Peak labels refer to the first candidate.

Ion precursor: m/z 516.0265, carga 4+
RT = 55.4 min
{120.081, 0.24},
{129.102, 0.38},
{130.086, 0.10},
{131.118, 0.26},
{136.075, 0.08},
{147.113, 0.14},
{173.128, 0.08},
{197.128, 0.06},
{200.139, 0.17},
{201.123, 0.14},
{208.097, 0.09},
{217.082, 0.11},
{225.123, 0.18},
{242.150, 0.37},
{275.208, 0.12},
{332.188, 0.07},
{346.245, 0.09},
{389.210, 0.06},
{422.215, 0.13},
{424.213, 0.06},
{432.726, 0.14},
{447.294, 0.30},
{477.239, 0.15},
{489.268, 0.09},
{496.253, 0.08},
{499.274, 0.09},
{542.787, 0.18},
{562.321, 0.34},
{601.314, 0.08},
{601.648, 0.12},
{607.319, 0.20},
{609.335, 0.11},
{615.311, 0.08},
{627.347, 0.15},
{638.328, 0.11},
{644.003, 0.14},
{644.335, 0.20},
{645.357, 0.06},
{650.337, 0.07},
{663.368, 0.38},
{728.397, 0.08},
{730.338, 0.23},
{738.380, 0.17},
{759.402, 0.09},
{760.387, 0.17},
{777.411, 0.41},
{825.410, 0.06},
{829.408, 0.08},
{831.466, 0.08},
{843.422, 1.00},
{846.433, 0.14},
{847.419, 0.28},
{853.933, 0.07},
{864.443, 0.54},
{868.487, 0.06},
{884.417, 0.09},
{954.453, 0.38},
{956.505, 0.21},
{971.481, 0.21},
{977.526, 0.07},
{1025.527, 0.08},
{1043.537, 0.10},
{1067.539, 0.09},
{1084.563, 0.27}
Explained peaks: 147.11 (y1), 275.21 (y2), 346.25 (y3), 447.29 (y4), 562.32 (y5), 663.37 (y6), 332.19 (y6 2+), 777.41 (y7), 389.21 (y7 2+), 864.44 (y8), 432.73 (y8 2+), 977.53 (y9), 489.27 (y9 2+), 853.93 (y15 2+), 607.32 (y16 3+), 242.15 (b2), 868.49 (b7), 1084.56 (b9), 542.79 (b9 2+), 129.10 (y1-H2O), 130.09 (y1-NH3), 645.36 (y6-H2O), 759.40 (y7-H2O), 760.39 (y7-NH3), 846.43 (y8-H2O), 847.42 (y8-NH3), 424.21 (y8-NH3 2+), 225.12 (b2-NH3), 609.34 (b5-NH3), 1067.54 (b9-NH3), 173.13 (int(LS-CO)), 200.14 (int(AK)), 201.12 (int(LS)), 217.08 (int(TD))
Putative IDs:
* LQIDRLETDLSNTDTAKK | high
Formula: C86H149N25O33; Calculated mass: 2060.0750 Da; Bond coverage: 12 of 17; Taxon: Pisum sativum

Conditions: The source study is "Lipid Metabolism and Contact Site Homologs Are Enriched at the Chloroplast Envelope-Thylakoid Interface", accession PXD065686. Species sampled: Lathyrus oleraceus. Conditions of this sample: material: chloroplast membrane fraction; extract: sucrose gradient membrane fraction, in-gel tryptic digest. Cleaved with trypsin. The instrument used was Orbitrap Eclipse.